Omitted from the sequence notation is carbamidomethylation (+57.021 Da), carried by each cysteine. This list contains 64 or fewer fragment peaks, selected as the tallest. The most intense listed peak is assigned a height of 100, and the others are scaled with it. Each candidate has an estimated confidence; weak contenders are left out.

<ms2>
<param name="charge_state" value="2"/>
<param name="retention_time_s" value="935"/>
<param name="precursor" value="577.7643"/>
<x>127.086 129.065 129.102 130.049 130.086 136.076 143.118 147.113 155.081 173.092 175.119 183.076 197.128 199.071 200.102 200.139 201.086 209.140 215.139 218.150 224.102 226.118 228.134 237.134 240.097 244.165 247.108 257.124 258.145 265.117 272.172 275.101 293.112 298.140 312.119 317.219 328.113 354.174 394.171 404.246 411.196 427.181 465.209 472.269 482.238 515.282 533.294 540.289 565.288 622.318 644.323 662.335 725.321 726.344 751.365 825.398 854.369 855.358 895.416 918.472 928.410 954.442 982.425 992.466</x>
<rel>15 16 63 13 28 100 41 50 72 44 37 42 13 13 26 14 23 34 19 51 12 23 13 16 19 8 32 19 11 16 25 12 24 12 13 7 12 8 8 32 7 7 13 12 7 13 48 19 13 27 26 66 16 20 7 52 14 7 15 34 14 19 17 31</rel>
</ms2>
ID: EAEYEESVAK
Estimated confidence: near certain
Chemical formula: C49H75N11O21; Calculated mass: 1153.5139 Da; Mass error: +0.1 ppm; Intensity explained: 49%; Cleavages seen: 8 of 9; Source protein: WD repeat-containing protein 3 (WDR3, Q9UNX4); Location: 720-729; Order not fixed by the main ion series: E1-A2
Marked peaks: {"y1": 147.113, "y2": 218.150, "y3": 317.219, "y4": 404.246, "y5": 533.294, "y6": 662.335, "y7": 825.398, "y8": 954.442, "b2": 201.086, "y1-H2O": 129.102, "y1-NH3": 130.086, "y2-H2O": 200.139, "y5-H2O": 515.282, "y5-H2O^2": 258.145, "y6-H2O": 644.323, "b2-H2O": 183.076, "b3-H2O": 312.119, "a2": 173.092, "int EY-CO": 265.117, "int EY-H2O": 275.101, "int EY": 293.112, "Y immonium": 136.076}

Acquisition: Biological source: Homo sapiens. Conditions of this sample: strain: Flp-In 293 T-REx; material: cells; genotype: BirA*-GR3KR SUMOylation-deficient glucocorticoid receptor (K277,293,703R), tetracycline-inducible; treatment: vehicle (ethanol); time: 6 h; extract: Strep-Tactin biotin pull-down. The digest was prepared with trypsin. Peptides were fragmented with HCD and the spectra were recorded on LTQ Orbitrap Elite.